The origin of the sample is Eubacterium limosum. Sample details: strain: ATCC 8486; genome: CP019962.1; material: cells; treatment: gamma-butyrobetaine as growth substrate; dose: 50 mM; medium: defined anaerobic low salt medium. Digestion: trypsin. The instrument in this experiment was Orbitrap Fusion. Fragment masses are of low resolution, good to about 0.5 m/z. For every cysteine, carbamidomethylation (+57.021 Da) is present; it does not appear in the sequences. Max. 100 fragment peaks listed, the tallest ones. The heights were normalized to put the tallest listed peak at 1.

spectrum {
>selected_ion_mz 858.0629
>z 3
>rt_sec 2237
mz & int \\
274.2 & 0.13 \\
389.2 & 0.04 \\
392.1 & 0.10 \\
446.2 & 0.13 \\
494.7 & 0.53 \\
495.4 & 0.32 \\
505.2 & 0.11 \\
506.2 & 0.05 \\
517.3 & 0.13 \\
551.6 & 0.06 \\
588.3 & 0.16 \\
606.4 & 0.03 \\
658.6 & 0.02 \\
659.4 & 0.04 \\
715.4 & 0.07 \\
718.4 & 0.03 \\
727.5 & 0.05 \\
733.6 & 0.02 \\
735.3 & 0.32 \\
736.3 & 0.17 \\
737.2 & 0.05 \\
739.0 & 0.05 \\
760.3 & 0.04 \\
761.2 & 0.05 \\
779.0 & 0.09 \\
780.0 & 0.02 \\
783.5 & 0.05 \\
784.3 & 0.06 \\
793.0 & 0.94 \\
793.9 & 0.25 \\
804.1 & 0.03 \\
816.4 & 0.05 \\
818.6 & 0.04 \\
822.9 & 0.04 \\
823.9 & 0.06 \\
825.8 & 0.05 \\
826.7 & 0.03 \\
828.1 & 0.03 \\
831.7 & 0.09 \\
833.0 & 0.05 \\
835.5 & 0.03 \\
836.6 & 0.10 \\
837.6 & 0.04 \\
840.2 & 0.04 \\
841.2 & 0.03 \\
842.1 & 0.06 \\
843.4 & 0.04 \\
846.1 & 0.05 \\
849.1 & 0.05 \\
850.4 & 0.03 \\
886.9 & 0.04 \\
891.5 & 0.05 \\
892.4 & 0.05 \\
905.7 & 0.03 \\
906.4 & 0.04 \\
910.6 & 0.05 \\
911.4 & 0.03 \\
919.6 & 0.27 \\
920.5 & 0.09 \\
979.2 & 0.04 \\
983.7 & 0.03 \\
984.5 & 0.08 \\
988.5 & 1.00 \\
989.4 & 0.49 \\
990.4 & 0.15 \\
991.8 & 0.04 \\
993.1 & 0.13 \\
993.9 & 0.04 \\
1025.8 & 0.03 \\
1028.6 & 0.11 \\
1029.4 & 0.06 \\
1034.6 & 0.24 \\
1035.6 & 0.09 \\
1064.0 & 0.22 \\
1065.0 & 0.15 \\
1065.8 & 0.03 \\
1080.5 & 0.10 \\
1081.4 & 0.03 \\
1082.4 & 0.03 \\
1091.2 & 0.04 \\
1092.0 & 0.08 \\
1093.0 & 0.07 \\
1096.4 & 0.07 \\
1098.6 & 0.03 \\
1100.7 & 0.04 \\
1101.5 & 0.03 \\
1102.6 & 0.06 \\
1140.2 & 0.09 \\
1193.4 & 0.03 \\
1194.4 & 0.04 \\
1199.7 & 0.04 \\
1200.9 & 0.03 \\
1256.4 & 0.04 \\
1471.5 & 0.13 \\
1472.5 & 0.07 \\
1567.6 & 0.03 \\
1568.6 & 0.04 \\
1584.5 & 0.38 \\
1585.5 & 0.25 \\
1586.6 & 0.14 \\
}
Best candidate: DYLITDEDMCTNIPGVFAAGDVR
Confidence: near certain, 99%
Mods: only the fixed ones | Monoisotopic mass: 2571.1621 Da | Precursor error: +1.8 ppm | Explained intensity: 60% | Bond coverage: 15 of 22 | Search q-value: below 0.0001
Ions assigned: y2+ +VR = 274.2 | y3+ +D = 389.2 | y4+ +G = 446.2 | y5+ +A = 517.3 | y6+ +A = 588.3 | y7+ +F = 735.3 | y9+ +GV = 891.5 | y10+ +P = 988.5 | y10++ = 494.7 | y14++ = 739.0 | y19++ = 1034.6 | y20++ +I = 1091.2 | b3+ +DYL = 392.1 | b4+ +I = 505.2 | b5+ +T = 606.4 | b7+ +DE = 850.4 | b9+ +DM = 1096.4 | b10+ +C = 1256.4 | b12+ +TN = 1471.5 | b13+ +I = 1584.5 | b13++ = 793.0 | b16++ +PGV = 919.6 | b17++ +F = 993.1 | b18++ +A = 1028.6 | b19++ +A = 1064.0 | y8-H2O+ = 816.4 | b13-NH3+ = 1567.6 | b4+ M+1 = 506.2 | y10+ M+1 = 989.4 | b12+ M+1 = 1472.5 | b13+ M+1 = 1585.5